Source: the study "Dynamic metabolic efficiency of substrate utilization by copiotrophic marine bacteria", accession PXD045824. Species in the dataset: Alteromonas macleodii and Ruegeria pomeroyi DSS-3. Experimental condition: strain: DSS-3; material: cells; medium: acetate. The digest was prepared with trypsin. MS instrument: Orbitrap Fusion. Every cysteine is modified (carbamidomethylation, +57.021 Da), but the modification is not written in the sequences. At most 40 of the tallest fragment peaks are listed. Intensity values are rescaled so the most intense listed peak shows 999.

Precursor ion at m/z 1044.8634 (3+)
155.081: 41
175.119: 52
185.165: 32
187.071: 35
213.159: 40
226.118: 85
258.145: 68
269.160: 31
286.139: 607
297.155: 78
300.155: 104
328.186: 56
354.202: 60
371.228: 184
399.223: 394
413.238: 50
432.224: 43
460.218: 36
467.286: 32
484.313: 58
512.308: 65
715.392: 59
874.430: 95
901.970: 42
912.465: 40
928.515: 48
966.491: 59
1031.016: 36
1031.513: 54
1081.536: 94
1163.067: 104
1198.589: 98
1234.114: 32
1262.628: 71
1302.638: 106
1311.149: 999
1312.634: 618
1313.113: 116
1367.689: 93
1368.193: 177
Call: ADVILPGAAYTEENGLFVNTEGRPQLAMR - 0.99
Modified residues: none; Chemical formula: C137H218N38O44S; Calculated monoisotopic mass: 3131.5710 Da; Error: -0.8 ppm; Bonds covered: 14 of 28; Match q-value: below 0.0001; Source protein: NADH-quinone oxidoreductase (nuoG, Q5LPS5); Neutral mass: 3131.568 Da; Residues whose order the peaks leave open: A1-D2, P6-G7, N14-E21, G22-R23, P24-M28
Interpreted peaks:
y1	175.119
y6	715.392
y8	928.515
y16^2	901.970
y17^2	966.491
y18^2	1031.016
y19^2	1081.536
y20^2	1163.067
y21^2	1198.589
y22^2	1234.114
y24^2	1311.149
y25^2	1367.689
b2	187.071
b3	286.139
b4	399.223
b5	512.308
y24-NH3^2	1302.638
b13-H2O	1312.634
a3	258.145
a4	371.228
a5	484.313
internal PG	155.081
internal VI-CO	185.165
internal VI	213.159
internal PQ	226.118
internal PGAA	297.155
internal DVI	328.186
internal NGLF	432.224
internal PGAAY	460.218
y18^2+i	1031.513
y25^2+i	1368.193